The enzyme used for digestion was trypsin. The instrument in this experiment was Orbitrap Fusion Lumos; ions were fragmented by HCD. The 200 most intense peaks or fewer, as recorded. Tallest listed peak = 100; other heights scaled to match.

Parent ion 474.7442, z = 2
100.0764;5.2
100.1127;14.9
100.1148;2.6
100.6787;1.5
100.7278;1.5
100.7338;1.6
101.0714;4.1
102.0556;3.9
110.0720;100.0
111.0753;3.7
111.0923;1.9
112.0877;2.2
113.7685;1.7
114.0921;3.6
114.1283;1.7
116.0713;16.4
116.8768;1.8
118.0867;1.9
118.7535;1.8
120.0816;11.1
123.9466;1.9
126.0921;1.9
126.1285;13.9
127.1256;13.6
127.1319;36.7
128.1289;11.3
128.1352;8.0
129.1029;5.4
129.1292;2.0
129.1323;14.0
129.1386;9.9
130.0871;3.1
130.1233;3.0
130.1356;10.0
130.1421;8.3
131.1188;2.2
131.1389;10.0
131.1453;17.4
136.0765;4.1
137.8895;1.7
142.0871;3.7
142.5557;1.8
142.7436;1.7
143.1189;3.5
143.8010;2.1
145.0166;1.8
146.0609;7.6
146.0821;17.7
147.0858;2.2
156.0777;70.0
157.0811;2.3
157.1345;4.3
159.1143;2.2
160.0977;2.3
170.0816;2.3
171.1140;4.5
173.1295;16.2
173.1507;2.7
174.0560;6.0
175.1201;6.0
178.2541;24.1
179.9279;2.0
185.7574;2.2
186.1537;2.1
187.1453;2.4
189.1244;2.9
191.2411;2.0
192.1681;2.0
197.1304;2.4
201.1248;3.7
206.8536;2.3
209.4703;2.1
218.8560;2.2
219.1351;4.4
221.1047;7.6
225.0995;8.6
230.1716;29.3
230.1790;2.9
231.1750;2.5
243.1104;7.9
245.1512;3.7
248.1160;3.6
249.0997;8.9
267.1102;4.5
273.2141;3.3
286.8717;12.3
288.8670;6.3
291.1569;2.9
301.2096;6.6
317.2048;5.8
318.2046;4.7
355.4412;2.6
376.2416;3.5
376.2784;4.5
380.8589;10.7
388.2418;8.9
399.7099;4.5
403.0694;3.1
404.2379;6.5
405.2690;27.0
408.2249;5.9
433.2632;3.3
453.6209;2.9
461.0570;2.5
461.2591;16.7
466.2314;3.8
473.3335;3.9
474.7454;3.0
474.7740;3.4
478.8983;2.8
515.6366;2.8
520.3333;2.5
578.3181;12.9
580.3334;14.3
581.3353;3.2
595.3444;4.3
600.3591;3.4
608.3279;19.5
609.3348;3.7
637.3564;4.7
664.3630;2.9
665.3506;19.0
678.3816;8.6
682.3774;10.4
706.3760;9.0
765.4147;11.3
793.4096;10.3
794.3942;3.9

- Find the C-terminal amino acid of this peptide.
  H, histidine.

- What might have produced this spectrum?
  1. (+229.16)-SSGFGQH: fairly high

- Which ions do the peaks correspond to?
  [(156.08, "y1"), (317.20, "b1"), (404.24, "b2"), (461.26, "b3"), (608.33, "b4"), (665.35, "b5"), (793.41, "b6"), (267.11, "y2-17"), (376.24, "a2"), (433.26, "a3"), (580.33, "a4"), (637.36, "a5"), (765.41, "a6"), (466.23, "p-17^2"), (474.75, "p^2"), (101.07, "imm(Q)"), (110.07, "imm(H)"), (120.08, "imm(F)"), (230.17, "tag ion"), (126.13, "reporter ion"), (127.13, "reporter ion"), (127.13, "reporter ion"), (128.13, "reporter ion"), (128.14, "reporter ion"), (129.13, "reporter ion"), (129.13, "reporter ion"), (129.14, "reporter ion"), (130.14, "reporter ion"), (130.14, "reporter ion"), (131.14, "reporter ion"), (131.15, "reporter ion"), (111.08, "imm(H) M+1"), (157.08, "y1 M+1"), (231.18, "tag ion M+1"), (581.34, "a4 M+1"), (609.33, "b4 M+1")]

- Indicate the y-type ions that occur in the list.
  y1.

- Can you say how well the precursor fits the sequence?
  From the calculated m/z, 474.7405, an error of +7.9 ppm follows.

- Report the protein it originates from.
  Filaggrin-2 (FLG2, Q5D862, Homo sapiens), residues 502 to 508.